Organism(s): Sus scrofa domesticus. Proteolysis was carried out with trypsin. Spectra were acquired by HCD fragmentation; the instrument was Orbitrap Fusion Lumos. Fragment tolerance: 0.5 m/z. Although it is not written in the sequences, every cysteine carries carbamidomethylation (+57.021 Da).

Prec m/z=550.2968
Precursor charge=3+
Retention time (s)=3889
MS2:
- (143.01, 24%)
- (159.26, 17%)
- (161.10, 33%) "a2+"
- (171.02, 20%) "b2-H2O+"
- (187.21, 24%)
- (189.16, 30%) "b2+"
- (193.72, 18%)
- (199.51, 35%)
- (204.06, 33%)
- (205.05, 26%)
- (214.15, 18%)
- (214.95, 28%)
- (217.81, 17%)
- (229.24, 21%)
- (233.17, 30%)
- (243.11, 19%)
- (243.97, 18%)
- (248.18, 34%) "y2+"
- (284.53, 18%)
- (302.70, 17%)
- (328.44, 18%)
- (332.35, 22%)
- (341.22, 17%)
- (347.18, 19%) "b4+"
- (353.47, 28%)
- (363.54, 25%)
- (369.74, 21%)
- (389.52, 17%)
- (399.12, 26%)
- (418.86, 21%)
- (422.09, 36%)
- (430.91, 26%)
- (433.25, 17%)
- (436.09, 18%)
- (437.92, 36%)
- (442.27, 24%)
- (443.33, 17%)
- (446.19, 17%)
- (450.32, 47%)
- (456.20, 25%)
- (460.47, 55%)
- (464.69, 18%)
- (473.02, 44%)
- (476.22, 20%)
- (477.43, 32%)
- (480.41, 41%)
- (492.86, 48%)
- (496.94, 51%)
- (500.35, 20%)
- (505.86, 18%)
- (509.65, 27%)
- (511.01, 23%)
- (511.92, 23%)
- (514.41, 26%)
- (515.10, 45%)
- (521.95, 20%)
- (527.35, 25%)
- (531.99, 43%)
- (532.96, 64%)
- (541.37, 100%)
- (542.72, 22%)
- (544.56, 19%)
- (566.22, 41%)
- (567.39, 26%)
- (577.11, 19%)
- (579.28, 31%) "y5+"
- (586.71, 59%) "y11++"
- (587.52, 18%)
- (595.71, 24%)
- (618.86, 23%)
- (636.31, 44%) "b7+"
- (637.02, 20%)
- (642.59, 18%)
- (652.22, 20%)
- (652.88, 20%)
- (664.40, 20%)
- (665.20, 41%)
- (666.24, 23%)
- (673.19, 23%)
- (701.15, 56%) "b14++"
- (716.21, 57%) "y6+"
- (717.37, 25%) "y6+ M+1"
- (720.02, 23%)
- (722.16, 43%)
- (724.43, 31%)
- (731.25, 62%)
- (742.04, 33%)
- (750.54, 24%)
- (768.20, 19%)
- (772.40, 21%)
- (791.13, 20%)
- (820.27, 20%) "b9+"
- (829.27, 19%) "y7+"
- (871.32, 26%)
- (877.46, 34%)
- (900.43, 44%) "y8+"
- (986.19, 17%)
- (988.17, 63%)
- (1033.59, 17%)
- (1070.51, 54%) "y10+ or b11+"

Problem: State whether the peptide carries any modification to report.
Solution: No, there is none to report.

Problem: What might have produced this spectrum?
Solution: STGTMTGLAIHFAITK [near certain]

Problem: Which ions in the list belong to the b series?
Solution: b2, b4, b7, b9 and b14.

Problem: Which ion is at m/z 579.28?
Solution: m/z: 579.28 | Ion: y5+ | Description: the last 5 residues (FAITK), charge 1+

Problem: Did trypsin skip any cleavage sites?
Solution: The peptide contains none.